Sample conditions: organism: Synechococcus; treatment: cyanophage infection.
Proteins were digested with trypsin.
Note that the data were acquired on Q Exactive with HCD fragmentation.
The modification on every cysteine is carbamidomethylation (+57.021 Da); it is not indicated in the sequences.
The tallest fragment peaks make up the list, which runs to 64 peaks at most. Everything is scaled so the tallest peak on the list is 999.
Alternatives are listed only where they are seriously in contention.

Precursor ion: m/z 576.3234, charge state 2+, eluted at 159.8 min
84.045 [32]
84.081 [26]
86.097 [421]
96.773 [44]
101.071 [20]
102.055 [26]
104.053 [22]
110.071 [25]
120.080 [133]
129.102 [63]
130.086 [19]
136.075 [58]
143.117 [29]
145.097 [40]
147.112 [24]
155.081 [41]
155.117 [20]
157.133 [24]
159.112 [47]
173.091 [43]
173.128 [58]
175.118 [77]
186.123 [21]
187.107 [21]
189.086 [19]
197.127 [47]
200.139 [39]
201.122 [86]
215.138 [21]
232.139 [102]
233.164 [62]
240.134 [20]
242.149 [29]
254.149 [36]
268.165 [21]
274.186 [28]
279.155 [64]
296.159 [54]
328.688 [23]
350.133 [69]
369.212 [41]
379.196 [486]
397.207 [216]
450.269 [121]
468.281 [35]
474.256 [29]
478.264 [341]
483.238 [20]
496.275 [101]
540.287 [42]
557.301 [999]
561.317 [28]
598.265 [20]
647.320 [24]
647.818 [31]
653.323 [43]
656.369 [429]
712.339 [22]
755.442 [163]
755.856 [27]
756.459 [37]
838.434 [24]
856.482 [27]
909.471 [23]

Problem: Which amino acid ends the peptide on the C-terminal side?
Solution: R = arginine.

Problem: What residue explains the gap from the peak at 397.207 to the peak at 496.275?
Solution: A gap of 99.068 fits valine (V), residue mass 99.068.

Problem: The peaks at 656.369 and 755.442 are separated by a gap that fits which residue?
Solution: Measured gap 99.073 versus residue mass 99.068: a match to valine (V).

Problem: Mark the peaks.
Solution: y(1) +R 175.118; y(2) +G 232.139; y(5) +PVE 557.301; y(5)²⁺ 279.155; y(6) +V 656.369; y(6)²⁺ 328.688; y(7) +V 755.442; y(8) +T 856.482; b(3) +(-17.03)-QLA 296.159; b(4) +T 397.207; b(5) +V 496.275; b(4)-H2O 379.196; b(5)-H2O 478.264; a(1) 84.045; a(2) 197.127; a(3) 268.165; a(4) 369.212; a(5) 468.281; int AT-CO 145.097; int AT-H2O 155.081; int AT 173.091; int TV-CO 173.128; int TV 201.122; immonium L/I 86.097; immonium Q 101.071; immonium E 102.055

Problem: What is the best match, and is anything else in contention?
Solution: (-17.03)-QLATVVPVEGR (almost certain)

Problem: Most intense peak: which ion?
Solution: m/z: 557.301 | Ion: y(5) | Description: the last 5 residues (PVEGR), charge 1+